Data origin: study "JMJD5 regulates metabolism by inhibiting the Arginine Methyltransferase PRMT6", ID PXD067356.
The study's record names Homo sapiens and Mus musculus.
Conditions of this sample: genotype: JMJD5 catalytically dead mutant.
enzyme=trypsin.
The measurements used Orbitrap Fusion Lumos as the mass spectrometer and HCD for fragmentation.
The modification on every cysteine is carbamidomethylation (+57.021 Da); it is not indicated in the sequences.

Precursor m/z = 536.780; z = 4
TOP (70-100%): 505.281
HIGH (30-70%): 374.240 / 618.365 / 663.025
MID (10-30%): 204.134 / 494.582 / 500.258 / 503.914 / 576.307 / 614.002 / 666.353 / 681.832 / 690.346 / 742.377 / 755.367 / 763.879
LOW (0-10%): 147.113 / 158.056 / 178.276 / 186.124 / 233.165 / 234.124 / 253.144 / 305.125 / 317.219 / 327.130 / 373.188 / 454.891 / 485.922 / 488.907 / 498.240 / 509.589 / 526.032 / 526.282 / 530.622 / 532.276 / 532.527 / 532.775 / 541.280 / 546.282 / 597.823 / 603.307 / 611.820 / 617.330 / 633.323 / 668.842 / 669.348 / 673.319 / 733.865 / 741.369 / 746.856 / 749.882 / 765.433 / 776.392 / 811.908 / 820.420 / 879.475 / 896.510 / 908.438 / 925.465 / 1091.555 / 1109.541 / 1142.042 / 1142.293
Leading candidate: (+43.01)-NFIHRDVKPDNFLMGLGK
Chance of being right: 85%
Theoretical neutral mass: 2143.0997 Da | Backbone bonds with an ion: 14 of 17 | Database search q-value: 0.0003 | Measured neutral mass: 2143.091 Da | Stretches of unproven order: R5-V7, P9-D10
Ion assignments: 147.113 -> y1 | 158.056 -> b1 | 186.124 -> y2-H2O | 204.134 -> y2 | 253.144 -> y5²⁺ | 305.125 -> b2 | 317.219 -> y3 | 327.130 -> int(PDN) | 374.240 -> y4 | 505.281 -> y5 | 509.589 -> b12³⁺ | 530.622 -> y14³⁺ | 532.276 -> precursor-H2O⁴⁺ | 532.527 -> precursor-NH3⁴⁺ | 532.775 -> precursor-NH3⁴⁺ iso1 | 546.282 -> y10²⁺ | 576.307 -> y15³⁺ | 614.002 -> y16³⁺ | 618.365 -> y6 | 633.323 -> b10²⁺ | 663.025 -> y17³⁺ | 681.832 -> b11-NH3²⁺ | 690.346 -> b11²⁺ | 755.367 -> b12-NH3²⁺ | 763.879 -> b12²⁺ | 765.433 -> y7 | 811.908 -> b13-NH3²⁺ | 820.420 -> b13²⁺ | 879.475 -> y8 | 908.438 -> b7-NH3 | 925.465 -> b7 | 1091.555 -> y10